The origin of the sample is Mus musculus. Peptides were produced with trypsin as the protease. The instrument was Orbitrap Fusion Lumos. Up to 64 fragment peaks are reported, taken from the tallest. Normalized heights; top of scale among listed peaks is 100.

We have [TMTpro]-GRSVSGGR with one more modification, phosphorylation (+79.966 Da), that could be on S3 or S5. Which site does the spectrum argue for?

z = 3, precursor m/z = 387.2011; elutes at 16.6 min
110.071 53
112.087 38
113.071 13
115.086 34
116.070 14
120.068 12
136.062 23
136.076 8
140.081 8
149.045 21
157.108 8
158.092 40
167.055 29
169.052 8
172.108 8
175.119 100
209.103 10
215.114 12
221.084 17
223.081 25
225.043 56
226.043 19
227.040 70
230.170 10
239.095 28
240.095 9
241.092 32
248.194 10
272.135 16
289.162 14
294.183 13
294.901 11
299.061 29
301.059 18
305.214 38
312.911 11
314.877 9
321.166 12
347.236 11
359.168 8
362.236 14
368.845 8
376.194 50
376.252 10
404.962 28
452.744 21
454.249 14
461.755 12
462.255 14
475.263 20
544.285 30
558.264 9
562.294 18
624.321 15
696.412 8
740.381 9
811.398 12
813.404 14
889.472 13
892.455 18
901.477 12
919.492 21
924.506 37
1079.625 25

y4+ at 376.194 and y5+ at 475.263 can be explained by S3 but not by S5. It is on S3, making the peptide [TMTpro]-GRS[Phospho]VSGGR.

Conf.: high, 99%
Explained peaks: 175.119 (y1+); 376.194 (y4+); 158.092 (y1-NH3+); 112.087 (imm. R-NH3); 305.214 (cleaved tag); 544.285 (y6-H3PO4+); 475.263 (y5+); 272.135 (y3-NH3+); 362.236 (b1+); 289.162 (y3+); 294.183 (b3-H3PO4++); 215.114 (y2-NH3+); 157.108 (y1-H2O+); 359.168 (y4-NH3+)